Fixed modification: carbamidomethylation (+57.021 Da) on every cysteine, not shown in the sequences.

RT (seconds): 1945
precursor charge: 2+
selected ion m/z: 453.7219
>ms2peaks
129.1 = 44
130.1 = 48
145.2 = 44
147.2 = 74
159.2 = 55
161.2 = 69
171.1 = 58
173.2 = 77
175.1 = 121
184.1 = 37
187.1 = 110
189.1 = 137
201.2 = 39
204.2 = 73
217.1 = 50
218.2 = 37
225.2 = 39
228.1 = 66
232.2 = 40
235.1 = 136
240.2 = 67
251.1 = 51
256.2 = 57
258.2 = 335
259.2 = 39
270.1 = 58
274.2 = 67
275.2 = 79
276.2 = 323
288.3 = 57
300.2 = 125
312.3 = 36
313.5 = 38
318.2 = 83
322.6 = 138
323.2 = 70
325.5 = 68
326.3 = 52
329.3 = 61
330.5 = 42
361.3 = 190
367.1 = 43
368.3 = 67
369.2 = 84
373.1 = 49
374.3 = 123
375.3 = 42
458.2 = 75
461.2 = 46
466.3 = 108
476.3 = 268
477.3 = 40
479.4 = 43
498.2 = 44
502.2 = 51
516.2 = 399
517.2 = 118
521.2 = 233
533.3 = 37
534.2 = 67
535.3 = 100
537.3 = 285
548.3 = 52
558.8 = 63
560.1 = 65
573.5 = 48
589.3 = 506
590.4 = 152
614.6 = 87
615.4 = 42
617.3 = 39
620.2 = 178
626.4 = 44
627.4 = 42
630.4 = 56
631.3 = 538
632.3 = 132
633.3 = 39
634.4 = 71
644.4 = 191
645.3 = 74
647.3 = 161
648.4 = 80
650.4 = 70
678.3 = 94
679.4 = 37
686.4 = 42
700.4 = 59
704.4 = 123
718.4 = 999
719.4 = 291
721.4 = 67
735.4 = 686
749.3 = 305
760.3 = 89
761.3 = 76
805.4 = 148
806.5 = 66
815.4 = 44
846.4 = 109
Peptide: TSELEAEK [90%]
Modifications: none | Monoisotopic mass: 905.4342 Da | Error: -5.4 ppm | Share of listed intensity explained: 37% | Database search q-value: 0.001 | Source protein: Outer membrane protein beta-barrel domain-containing protein (B9G79_17755, A0A1Z3NCX3) | Protein's organism: Bdellovibrio bacteriovorus
Explained peaks: 129.1 (y_1-H2O), 130.1 (y_1-NH3), 147.2 (y_1), 161.2 (a_2), 171.1 (b_2-H2O), 189.1 (b_2), 276.2 (y_2), 300.2 (b_3-H2O), 318.2 (b_3), 458.2 (y_4-H2O), 476.3 (y_4), 477.3 (y_4 13C), 589.3 (y_5), 590.4 (y_5 13C), 631.3 (b_6), 632.3 (b_6 13C), 700.4 (y_6-H2O), 718.4 (y_6), 719.4 (y_6 13C), 760.3 (b_7), 805.4 (y_7), 806.5 (y_7 13C)

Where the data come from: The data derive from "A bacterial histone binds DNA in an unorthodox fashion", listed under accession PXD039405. Sample conditions: organism: Bdellovibrio bacteriovorus; material: cells; extract: sucrose gradient top fraction (soluble cytosolic proteins); method: LTQ Orbitrap Velos, CID, 120 min stepped gradient. Protein digestion was performed with trypsin. Peptides were fragmented with CID. Expect fragment mass errors of up to 0.5 m/z.